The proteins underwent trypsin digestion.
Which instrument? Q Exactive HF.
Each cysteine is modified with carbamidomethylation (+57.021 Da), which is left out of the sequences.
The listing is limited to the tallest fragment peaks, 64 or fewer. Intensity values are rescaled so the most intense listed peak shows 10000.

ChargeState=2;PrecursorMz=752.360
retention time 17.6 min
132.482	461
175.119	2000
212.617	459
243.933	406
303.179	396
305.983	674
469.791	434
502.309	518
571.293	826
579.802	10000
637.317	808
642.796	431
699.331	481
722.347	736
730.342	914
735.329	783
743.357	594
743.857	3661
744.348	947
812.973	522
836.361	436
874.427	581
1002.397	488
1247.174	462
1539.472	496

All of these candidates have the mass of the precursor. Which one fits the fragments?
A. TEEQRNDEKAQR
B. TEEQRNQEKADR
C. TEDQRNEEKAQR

C
The b and y ion matches total 5 for A, 2 for B and 7 for C.

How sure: 99%
Labelled peaks:
579.802: y9^2
743.857: precursor-17^2
175.119: y1
571.293: y9-17^2
637.317: y10^2
743.357: precursor-18^2
874.427: y7
502.309: y4
1002.397: b8
303.179: y2